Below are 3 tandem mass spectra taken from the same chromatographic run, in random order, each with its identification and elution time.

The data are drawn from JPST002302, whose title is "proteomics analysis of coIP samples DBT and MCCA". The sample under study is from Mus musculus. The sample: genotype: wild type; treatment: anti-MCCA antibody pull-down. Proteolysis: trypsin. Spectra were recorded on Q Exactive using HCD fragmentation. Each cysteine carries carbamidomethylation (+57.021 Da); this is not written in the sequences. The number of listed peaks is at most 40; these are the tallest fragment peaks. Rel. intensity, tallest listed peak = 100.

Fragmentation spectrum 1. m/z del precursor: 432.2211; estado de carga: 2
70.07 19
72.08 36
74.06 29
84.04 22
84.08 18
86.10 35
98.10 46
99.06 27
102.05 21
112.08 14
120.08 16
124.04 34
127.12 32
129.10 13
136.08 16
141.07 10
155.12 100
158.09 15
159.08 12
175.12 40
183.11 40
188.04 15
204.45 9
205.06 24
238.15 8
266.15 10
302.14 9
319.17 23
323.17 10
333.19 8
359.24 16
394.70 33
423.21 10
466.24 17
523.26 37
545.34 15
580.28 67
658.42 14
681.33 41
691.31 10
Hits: {"[Delta:H(2)C(2)]-GLSGGFGSR": "90%"}
Annotated peaks:
580.28	y6
175.12	y1
523.26	y5
86.10	imm L/I
319.17	y3
84.04	b1
466.24	y4
120.08	imm F
158.09	y1-17
423.21	precursor-18^2
266.15	b3-18
323.17	b4-18
302.14	y3-17
RT: 12.1 min

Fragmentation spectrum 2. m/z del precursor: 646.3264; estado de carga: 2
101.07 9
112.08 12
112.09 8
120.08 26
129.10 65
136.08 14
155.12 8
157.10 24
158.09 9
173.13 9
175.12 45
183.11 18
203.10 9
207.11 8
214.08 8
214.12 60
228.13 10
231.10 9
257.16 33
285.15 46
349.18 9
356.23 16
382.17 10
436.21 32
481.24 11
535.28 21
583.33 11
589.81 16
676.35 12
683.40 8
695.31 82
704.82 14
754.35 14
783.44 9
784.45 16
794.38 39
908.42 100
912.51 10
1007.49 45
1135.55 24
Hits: {"GVGAVNVCVSSSR": "99%"}
Annotated peaks:
908.42	y8
695.31	y6
129.10	a2
214.12	b3
285.15	b4
175.12	y1
1007.49	y9
794.38	y7
257.16	a4
436.21	y4
1135.55	y11
157.10	b2
535.28	y5
481.24	b6-17
228.13	int. VGA
349.18	y3
158.09	y1-17
112.09	imm R-17
RT: 12.9 min

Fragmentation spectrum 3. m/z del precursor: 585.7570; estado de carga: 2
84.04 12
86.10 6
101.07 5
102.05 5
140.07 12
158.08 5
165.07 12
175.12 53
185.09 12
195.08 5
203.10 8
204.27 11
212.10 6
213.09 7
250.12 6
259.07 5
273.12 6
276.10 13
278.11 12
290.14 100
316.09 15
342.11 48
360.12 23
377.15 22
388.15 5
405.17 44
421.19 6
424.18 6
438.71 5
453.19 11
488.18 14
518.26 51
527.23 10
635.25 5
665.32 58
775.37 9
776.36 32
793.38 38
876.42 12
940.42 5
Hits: {"ETM[Oxidation]QFLN[Deamidated]DR": "99%"}
Annotated peaks:
290.14	y2
665.32	y5
175.12	y1
518.26	y4
405.17	y3
793.38	y6
776.36	y6-17
360.12	b3-18
377.15	int. TM[Oxidation]Q
488.18	b4-18
276.10	int. M[Oxidation]Q
876.42	y7-64
84.04	imm E-18
775.37	y6-18
203.10	a2
213.09	b2-18
86.10	imm L/I
273.12	y2-17
101.07	imm Q
940.42	y7
102.05	a1
635.25	b5-18
388.15	y3-17
RT: 13.3 min